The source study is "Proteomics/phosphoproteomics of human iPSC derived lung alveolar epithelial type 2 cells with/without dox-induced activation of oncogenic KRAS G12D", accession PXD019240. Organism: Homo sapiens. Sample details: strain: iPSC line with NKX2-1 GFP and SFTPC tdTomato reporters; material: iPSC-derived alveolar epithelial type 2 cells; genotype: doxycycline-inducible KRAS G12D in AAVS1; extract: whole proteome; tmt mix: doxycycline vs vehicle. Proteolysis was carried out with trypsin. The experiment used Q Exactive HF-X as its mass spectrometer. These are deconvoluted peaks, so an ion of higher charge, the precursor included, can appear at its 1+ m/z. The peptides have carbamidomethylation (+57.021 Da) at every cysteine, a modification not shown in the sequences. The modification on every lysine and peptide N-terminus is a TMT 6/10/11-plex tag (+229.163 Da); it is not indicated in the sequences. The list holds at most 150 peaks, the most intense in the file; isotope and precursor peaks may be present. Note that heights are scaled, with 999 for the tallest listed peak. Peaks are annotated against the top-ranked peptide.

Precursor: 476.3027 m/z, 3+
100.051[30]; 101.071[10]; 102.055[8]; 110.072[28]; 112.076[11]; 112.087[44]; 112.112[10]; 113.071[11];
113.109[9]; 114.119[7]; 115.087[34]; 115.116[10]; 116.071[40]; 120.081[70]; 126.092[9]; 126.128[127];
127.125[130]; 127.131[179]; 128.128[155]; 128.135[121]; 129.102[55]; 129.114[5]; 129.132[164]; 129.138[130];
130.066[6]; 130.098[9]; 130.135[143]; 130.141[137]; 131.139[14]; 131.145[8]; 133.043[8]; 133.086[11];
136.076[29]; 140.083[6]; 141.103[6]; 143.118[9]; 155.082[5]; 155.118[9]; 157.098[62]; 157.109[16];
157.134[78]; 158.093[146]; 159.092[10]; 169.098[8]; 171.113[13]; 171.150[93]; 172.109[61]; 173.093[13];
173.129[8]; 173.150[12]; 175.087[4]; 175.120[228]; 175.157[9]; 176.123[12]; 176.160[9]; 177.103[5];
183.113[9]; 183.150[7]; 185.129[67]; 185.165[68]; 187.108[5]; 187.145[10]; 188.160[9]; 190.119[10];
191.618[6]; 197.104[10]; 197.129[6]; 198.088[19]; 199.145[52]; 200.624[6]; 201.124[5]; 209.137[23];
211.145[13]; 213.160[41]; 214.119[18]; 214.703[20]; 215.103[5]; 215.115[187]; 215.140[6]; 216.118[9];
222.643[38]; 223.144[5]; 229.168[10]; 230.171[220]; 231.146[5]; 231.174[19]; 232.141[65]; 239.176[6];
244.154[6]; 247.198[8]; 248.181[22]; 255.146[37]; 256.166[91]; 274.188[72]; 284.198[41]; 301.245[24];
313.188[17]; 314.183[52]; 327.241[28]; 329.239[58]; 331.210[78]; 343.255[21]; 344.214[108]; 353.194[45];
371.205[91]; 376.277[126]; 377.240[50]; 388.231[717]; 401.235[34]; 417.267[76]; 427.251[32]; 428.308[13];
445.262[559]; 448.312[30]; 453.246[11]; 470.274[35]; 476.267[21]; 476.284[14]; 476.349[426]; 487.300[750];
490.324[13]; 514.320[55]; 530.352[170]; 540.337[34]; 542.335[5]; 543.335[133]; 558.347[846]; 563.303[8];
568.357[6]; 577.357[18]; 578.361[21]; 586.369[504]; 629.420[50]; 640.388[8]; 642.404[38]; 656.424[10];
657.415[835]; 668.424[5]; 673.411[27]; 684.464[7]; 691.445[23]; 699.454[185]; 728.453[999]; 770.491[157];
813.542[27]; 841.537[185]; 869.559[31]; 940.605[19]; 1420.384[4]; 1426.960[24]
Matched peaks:
175.120: y_1
232.141: y_2
331.210: y_3
388.231: y_4
487.300: y_5
244.154: y_5²⁺
586.369: y_6
699.454: y_7
770.491: y_8
869.559: y_9
344.214: b_1
445.262: b_2
558.347: b_3
657.415: b_4
728.453: b_5
841.537: b_6
940.605: b_7
157.109: y_1-H2O
158.093: y_1-NH3
215.115: y_2-NH3
314.183: y_3-NH3
371.205: y_4-NH3
470.274: y_5-NH3
377.240: y_8-NH3²⁺
427.251: b_2-H2O
540.337: b_3-H2O
640.388: b_4-NH3
417.267: a_2
530.352: a_3
629.420: a_4
813.542: a_6
129.102: int VG-CO
143.118: int VA-CO
157.098: int VG
157.134: int AI-CO
171.113: int VA
171.150: int VV-CO
185.129: int AI
185.165: int LV-CO
187.145: int TL-CO
197.129: int TL-H2O
199.145: int VV
213.160: int LV
214.119: int GVG
215.140: int TL
256.166: int VVG
284.198: int LVA
313.188: int VGVG
112.087: imm R-NH3
129.114: imm R
230.171: intact tag
126.128: reporter ion
127.125: reporter ion
127.131: reporter ion
128.128: reporter ion
128.135: reporter ion
129.132: reporter ion
129.138: reporter ion
130.135: reporter ion
130.141: reporter ion
131.139: reporter ion
131.145: reporter ion
176.123: y_1+i
216.118: y_2-NH3+i
231.174: intact tag+i
Best hit: NTLVAIVVGVGR
P(correct): 99%
Runners-up: none
PTMs: only the fixed ones; Calculated mass: 1425.8870 Da; Mass error: -0.5 ppm; Share of listed intensity explained: 82%; Bond coverage: 11 of 11; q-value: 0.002; Protein's organism: Homo sapiens; Measured neutral mass: 1425.886 Da; Residues whose order the peaks leave open: none